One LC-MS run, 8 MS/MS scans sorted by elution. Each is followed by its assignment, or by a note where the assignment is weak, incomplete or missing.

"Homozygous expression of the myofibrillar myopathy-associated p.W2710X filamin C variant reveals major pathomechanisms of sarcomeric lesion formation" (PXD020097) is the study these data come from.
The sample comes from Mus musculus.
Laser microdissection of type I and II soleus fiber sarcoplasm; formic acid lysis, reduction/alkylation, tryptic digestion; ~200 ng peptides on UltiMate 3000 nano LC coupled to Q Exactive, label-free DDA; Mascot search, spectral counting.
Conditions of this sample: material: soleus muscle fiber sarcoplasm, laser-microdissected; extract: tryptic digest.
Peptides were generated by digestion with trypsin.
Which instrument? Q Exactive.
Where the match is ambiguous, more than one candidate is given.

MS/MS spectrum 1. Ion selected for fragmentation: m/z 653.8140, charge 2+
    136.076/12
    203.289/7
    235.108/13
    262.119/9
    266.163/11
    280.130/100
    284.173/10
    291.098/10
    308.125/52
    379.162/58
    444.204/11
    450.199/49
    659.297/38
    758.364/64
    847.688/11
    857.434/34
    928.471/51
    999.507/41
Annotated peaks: 284.173 is y2 | 444.204 is y3 | 659.297 is y5 | 758.364 is y6 | 857.434 is y7 | 928.471 is y8 | 999.507 is y9 | 308.125 is b2 | 379.162 is b3 | 450.199 is b4 | 266.163 is y2-H2O | 280.130 is a2 | 235.108 is int(YA) | 136.076 is immonium Y
Candidates: {"[+57.0215]-SYAAVVTNC[+57.0215]HK": "70%"}

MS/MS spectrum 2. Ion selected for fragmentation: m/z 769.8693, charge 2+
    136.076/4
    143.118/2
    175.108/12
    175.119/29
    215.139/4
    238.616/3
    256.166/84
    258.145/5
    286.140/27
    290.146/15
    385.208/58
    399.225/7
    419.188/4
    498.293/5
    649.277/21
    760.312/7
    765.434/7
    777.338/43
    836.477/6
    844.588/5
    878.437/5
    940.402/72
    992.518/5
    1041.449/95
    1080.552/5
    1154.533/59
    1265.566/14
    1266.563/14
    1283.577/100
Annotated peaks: 175.119 is y1 | 290.146 is y2 | 419.188 is y3 | 649.277 is y5 | 777.338 is y6 | 940.402 is y7 | 1041.449 is y8 | 1154.533 is y9 | 1283.577 is y10 | 256.166 is b2 | 385.208 is b3 | 498.293 is b4 | 760.312 is y6-NH3 | 1265.566 is y10-H2O | 215.139 is int(LT) | 258.145 is int(K[+27.9949]E-CO) | 286.140 is int(K[+27.9949]E) | 399.225 is int(K[+27.9949]EL) | 136.076 is immonium Y | 1266.563 is y10-H2O 13C
Candidates: {"VK[+27.9949]ELTYQTEEDR": "80%", "[+27.9949]-VKELTYQTEEDR": "10%"}
Positional isomers that this scan does not fully resolve.

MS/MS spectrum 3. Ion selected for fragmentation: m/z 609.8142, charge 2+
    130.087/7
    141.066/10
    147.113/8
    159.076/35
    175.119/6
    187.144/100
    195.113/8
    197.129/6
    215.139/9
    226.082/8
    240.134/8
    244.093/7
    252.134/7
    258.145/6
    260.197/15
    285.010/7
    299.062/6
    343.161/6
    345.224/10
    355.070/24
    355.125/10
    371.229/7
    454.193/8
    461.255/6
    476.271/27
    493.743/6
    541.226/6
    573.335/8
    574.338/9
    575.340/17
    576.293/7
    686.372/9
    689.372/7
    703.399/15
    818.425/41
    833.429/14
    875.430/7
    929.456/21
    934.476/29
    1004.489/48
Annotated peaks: 147.113 is y1 | 260.197 is y2 | 476.271 is y4 | 575.340 is y5 | 703.399 is y6 | 818.425 is y7 | 159.076 is b1 | 130.087 is y1-NH3 | 371.229 is y3-H2O | 686.372 is y6-NH3 | 929.456 is y8-H2O | 343.161 is int(DQV)
Candidates: {"[+57.0215]-TLEDQVSELK": "55%", "TLE[+57.0215]DQVSELK": "20%"}
Positional isomers that this scan does not fully resolve.

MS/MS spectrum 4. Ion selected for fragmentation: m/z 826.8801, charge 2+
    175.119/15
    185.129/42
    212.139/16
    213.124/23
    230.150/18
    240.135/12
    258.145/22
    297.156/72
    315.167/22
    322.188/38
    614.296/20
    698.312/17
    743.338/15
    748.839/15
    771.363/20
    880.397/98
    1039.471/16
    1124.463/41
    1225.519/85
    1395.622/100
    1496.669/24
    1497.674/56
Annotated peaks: 175.119 is y1 | 322.188 is y2 | 614.296 is y4 | 743.338 is y5 | 880.397 is y6 | 1124.463 is y8 | 1225.519 is y9 | 1395.622 is y11 | 698.312 is y11++ | 1496.669 is y12 | 748.839 is y12++ | 258.145 is b2 | 315.167 is b3 | 1039.471 is b9 | 240.135 is b2-H2O | 297.156 is b3-H2O | 230.150 is a2
Candidates: {"[+57.0215]-VTGLTEDHEYEFR": "85%"}
Modified residues: carbamidomethylation on the N-terminus
Intensity explained: 80%
Taxon: Mus musculus

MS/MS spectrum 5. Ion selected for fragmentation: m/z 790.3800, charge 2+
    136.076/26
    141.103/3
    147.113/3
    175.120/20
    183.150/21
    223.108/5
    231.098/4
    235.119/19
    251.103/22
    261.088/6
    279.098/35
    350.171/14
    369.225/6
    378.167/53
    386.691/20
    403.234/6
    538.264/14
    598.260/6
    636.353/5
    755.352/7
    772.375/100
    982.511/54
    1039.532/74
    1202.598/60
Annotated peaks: 175.120 is y1 | 538.264 is y4 | 772.375 is y6 | 386.691 is y6++ | 982.511 is y8 | 1039.532 is y9 | 1202.598 is y10 | 279.098 is b2 | 378.167 is b3 | 755.352 is y6-NH3 | 261.088 is b2-H2O | 251.103 is a2 | 350.171 is a3 | 235.119 is int(PH) | 598.260 is int(PHTFD) | 136.076 is immonium Y
Candidates: {"[+27.9949]-SYVYGPIPHTFDR": "85%"}
Modified residues: formylation on the N-terminus
Intensity explained: 91%
Taxon: Mus musculus

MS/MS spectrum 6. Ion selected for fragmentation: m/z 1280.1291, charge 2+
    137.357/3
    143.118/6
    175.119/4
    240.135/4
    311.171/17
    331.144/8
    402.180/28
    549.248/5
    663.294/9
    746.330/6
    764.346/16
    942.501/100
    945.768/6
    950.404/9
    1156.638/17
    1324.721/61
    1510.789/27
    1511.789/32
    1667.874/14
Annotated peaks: 175.119 is y1 | 942.501 is y9 | 1156.638 is y11 | 1324.721 is y13 | 1510.789 is y15 | 331.144 is b2 | 402.180 is b3 | 549.248 is b4 | 663.294 is b5 | 764.346 is b6 | 950.404 is b8 | 746.330 is b6-H2O | 143.118 is a1 | 1511.789 is y15 13C
Candidates: {"[+57.0215]-IC[+57.0215]AFNTEGVGEPATIPGSVVAQER": "40%"}

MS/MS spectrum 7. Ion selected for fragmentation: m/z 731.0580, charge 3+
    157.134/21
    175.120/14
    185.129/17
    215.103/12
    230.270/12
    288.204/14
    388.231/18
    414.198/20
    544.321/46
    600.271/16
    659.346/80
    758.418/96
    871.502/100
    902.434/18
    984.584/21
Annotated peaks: 175.120 is y1 | 388.231 is y3 | 544.321 is y4 | 659.346 is y5 | 758.418 is y6 | 871.502 is y7 | 984.584 is y8 | 185.129 is b2 | 157.134 is a2 | 215.103 is int(VD)
Candidates: {"AIIDNTESYSLLIVDK[+27.9949]VNR": "40%"}

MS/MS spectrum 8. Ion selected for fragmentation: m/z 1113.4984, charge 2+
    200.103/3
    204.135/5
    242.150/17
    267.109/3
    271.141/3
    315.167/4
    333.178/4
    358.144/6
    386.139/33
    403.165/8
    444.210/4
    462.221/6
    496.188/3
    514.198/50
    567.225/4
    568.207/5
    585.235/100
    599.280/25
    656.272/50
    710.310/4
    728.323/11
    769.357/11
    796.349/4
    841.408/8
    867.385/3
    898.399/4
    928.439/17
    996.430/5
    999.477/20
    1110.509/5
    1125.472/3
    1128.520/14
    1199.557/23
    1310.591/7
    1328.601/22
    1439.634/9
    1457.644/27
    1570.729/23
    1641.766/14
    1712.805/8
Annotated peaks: 204.135 is y2 | 333.178 is y3 | 462.221 is y4 | 599.280 is y5 | 728.323 is y6 | 841.408 is y7 | 928.439 is y8 | 999.477 is y9 | 1128.520 is y10 | 1199.557 is y11 | 1328.601 is y12 | 1457.644 is y13 | 1570.729 is y14 | 1641.766 is y15 | 1712.805 is y16 | 403.165 is b3 | 514.198 is b4 | 585.235 is b5 | 656.272 is b6 | 769.357 is b7 | 898.399 is b8 | 315.167 is y3-H2O | 444.210 is y4-H2O | 710.310 is y6-H2O | 1110.509 is y10-H2O | 1310.591 is y12-H2O | 1439.634 is y13-H2O | 496.188 is b4-H2O | 567.225 is b5-H2O | 568.207 is b5-NH3 | 267.109 is int(EH)
Candidates: {"C[+57.0215]ELQ[-17.0265]AALEEAEASLEHEEGK": "35%", "C[+57.0215]EIQ[-17.0265]AALEEAEASLEHEEGK": "35%"}
I/L variants: identical fragment masses.